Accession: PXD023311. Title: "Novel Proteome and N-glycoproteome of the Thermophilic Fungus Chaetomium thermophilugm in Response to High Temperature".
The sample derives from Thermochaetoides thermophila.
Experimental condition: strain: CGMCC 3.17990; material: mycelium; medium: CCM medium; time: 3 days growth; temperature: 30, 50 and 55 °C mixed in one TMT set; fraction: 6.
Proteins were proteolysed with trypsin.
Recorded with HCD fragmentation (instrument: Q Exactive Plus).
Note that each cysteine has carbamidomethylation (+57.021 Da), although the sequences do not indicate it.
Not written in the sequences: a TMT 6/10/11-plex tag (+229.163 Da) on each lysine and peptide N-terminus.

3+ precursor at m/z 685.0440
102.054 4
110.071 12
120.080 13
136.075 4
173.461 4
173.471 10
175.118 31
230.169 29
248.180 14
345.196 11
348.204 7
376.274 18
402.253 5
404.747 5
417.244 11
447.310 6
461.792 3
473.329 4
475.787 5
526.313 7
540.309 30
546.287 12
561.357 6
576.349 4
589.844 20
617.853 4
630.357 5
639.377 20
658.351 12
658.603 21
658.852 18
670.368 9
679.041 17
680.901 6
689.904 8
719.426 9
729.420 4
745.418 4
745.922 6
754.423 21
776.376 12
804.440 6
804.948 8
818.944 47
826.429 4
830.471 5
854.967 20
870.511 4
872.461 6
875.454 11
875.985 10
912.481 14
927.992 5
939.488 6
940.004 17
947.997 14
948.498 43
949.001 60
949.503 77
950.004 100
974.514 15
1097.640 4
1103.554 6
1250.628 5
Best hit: DTKFEVVTEELER
Reliability: almost certain, 99%
PTMs: only the fixed ones
Calculated monoisotopic mass: 2052.1145 Da
Backbone bonds with an ion: 11 of 12
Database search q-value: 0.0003
Protein match: Very long-chain fatty acid transport protein (CTHT_0047700, G0SAT4)
Labelled peaks:
102.054,E immonium
120.080,F immonium
175.118,y1+
230.169,whole tag
345.196,b1+
402.253,b3++
417.244,y3+
475.787,b4++
540.309,b5++
546.287,y4+
589.844,b6++
639.377,b7++
679.041,precursor-H2O+++
680.901,b8-H2O++
689.904,b8++
745.418,b9-H2O++
745.922,b9-H2O++ iso1
754.423,b9++
776.376,y6+
804.440,y11++
804.948,y11++ iso1
818.944,b10++
854.967,y12++
940.004,b12++
974.514,y8+
1103.554,y9+
1250.628,y10+
Probable co-eluting peptide: LLVEEGLNHLPTVEHTVTTPVGR/4 at m/z 685.88, with y6+ 630.357, y7+ 729.420, y8+ 830.471, b6+ 870.511, b8+ 1097.640